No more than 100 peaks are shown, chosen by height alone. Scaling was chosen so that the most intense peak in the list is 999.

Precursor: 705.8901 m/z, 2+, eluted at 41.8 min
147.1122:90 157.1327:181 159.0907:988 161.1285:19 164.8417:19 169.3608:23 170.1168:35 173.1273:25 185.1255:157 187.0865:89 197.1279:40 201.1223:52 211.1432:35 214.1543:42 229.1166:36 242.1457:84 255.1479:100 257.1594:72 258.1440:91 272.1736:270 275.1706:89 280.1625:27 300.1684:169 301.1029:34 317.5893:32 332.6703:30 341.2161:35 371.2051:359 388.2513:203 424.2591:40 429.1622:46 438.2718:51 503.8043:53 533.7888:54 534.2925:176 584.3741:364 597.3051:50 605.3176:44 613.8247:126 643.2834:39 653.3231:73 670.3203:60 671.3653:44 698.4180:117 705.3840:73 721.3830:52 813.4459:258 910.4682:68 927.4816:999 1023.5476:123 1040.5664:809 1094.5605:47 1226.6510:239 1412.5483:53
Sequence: ALWLNDNPVLQK
Conf.: 99%
Modifications: none
Theoretical neutral mass: 1409.7667 Da
Explained intensity: 79%
Precursor neutral mass: 1409.766 Da
Peaks accounted for:
927.4816  y8
159.0907  imm. W
1040.5664  y9
584.3741  y5
371.2051  b3
272.1736  internal LW-CO
813.4459  y7
1226.6510  y10
388.2513  y3
157.1327  a2
300.1684  internal LW
185.1255  b2
613.8247  y10^2
1023.5476  y9-NH3
698.4180  y6
258.1440  y2-NH3
147.1122  y1
275.1706  y2
257.1594  y2-H2O
910.4682  y8-NH3
438.2718  internal PVLQ
605.3176  y10-NH3^2
197.1279  internal PV
341.2161  internal VLQ

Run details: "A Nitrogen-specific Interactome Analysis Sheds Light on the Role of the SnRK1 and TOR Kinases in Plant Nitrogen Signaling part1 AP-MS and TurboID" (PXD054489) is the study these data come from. The sample was obtained from Arabidopsis thaliana. The sample: strain: PSB-D cell culture; material: cell suspension culture cells. Cleaved with trypsin. MS/MS acquired on Q Exactive.